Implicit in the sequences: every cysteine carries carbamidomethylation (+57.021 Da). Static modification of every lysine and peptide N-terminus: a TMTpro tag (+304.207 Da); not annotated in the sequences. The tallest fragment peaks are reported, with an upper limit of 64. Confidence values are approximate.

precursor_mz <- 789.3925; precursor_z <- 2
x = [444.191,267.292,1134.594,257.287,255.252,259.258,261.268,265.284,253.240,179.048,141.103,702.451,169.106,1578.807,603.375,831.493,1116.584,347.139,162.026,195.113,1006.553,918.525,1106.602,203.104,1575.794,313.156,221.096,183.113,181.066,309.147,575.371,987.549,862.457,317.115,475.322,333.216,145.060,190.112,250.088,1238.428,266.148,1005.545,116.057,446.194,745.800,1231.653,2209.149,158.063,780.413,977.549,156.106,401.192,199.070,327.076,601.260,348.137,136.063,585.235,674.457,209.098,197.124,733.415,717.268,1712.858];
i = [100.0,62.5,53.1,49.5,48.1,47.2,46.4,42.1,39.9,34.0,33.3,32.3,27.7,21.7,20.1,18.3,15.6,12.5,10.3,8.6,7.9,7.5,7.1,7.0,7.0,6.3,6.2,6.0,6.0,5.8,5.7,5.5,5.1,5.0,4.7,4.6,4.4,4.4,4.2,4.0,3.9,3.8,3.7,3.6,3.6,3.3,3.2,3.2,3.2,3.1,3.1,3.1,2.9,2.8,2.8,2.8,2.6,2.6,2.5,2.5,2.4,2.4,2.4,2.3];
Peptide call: GLQVESSEPPAC - very high
Modified residues: only the fixed ones
Elemental formula: C60[13C]7H109N15[15N]2O24S
Monoisotopic mass: 1576.7728 Da
Bond coverage: 10 of 11
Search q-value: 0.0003
Observed mass: 1576.770 Da
Order taken from the database: G1-L2
Fragment matches: 179.048 = y1, 250.088 = y2, 347.139 = y3, 444.191 = y4, 475.322 = b2, 603.375 = b3, 702.451 = b4, 831.493 = b5, 918.525 = b6, 1005.545 = b7, 1134.594 = b8, 1231.653 = b9, 987.549 = b7-H2O, 1116.584 = b8-H2O, 674.457 = a4, 1106.602 = a8, 266.148 = int(PPA)

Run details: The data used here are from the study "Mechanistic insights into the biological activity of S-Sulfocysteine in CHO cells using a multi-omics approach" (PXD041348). The sample was prepared from Cricetulus griseus. The proteins had been digested by trypsin. Data acquired on timsTOF Pro.